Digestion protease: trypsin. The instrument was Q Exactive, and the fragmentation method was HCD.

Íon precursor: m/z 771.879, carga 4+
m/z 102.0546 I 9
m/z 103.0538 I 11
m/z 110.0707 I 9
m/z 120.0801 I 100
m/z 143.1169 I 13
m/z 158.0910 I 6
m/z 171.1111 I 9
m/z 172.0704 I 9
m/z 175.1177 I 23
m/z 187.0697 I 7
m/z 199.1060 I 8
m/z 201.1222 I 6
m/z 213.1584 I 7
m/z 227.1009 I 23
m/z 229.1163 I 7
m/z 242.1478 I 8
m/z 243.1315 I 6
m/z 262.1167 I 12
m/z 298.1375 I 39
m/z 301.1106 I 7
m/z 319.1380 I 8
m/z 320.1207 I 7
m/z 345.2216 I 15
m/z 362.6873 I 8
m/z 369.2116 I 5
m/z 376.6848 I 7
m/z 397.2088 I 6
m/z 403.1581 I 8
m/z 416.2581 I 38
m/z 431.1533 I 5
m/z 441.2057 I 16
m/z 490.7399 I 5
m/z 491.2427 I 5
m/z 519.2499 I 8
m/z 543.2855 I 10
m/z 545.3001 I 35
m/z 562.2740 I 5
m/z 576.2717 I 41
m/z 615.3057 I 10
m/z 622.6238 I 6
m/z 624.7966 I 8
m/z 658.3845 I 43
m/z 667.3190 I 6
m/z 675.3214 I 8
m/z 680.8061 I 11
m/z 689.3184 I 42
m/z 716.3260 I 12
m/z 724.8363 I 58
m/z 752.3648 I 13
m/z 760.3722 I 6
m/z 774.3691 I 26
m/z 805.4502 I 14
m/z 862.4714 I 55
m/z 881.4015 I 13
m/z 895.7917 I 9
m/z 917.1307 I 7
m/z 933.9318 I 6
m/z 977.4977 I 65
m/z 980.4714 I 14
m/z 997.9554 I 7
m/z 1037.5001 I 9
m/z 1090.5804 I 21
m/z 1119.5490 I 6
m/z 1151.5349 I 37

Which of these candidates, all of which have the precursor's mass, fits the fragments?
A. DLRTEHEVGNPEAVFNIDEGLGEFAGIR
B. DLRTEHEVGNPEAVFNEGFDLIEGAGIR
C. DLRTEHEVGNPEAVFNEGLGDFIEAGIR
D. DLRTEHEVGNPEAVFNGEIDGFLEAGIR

Candidate D, DLRTEHEVGNPEAVFNGEIDGFLEAGIR. Match counts for b and y ions: 20 for A, 21 for B, 25 for C and 27 for D.

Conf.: high
Interpreted peaks:
- E immonium, 102.0546
- H immonium, 110.0707
- F immonium, 120.0801
- int AV-CO, 143.1169
- y1-NH3, 158.0910
- int AV, 171.1111
- int GN, 172.0704
- y1, 175.1177
- int GE, 187.0697
- int PE-CO, 199.1060
- a2, 201.1222
- int PE, 227.1009
- b2, 229.1163
- int AGI, 242.1478
- int EI, 243.1315
- int FN, 262.1167
- int PEA, 298.1375
- int NGE, 301.1106
- int FNG, 319.1380
- int DGF, 320.1207
- y3, 345.2216
- b6++, 376.6848
- y4, 416.2581
- b7++, 441.2057
- b8++, 490.7399
- b8++ isotope, 491.2427
- b9++, 519.2499
- y5, 545.3001
- b10++, 576.2717
- b5, 615.3057
- b17+++, 622.6238
- b11++, 624.7966
- y6, 658.3845
- b12-NH3++, 680.8061
- b12++, 689.3184
- b13-NH3++, 716.3260
- b13++, 724.8363
- b6, 752.3648
- y14-H2O++, 760.3722
- b14++, 774.3691
- y7, 805.4502
- y8, 862.4714
- b7, 881.4015
- y9, 977.4977
- b8, 980.4714
- b18++, 997.9554
- b9, 1037.5001
- y10, 1090.5804
- b10, 1151.5349